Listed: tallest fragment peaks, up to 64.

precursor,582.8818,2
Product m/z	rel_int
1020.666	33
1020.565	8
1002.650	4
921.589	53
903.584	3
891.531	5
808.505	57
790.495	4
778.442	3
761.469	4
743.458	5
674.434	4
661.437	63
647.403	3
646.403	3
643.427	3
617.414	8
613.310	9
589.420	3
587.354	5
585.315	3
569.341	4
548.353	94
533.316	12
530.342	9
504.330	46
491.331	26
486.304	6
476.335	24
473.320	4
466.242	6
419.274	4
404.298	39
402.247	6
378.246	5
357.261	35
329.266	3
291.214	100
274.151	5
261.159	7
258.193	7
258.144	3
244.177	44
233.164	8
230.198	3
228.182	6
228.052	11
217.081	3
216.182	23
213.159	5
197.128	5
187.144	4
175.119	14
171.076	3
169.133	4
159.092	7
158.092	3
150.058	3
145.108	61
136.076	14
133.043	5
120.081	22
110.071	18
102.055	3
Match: [iTRAQ4plex]-VLFLGSLK[iTRAQ4plex], probability 99%
Monoisotopic mass: 1163.7522 Da
Mass error: -2.7 ppm
Intensity explained: 76%
Bonds covered: 7 of 7
Protein match: Coronin-2A (Coro2a, Q8C0P5)
Taxon: Mus musculus
Precursor neutral mass: 1163.749 Da
Fragment matches: y1 (291.214), y4 (548.353), y5 (661.437), whole tag (145.108), y6 (808.505), y7 (921.589), b3 (504.330), b1 (244.177), y2 (404.298), b2 (357.261), y3 (491.331), a3 (476.335), a1 (216.182), imm. F (120.081), y4-H2O (530.342), b4 (617.414), internal LF-CO (233.164), internal LF (261.159), b6-H2O (743.458), b5 (674.434), y6-H2O (790.495), y3-H2O (473.320), b6 (761.469), a2 (329.266), y5-H2O (643.427), a4 (589.420), y7-H2O (903.584), internal LGS (258.144)

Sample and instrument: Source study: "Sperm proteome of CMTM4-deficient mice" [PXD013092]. The sample originates from Mus musculus. The sample: material: sperm; itraq mix: Cmtm4 knockout and wild type. Digestion was done with trypsin. The mass spectrometer was Q Exactive.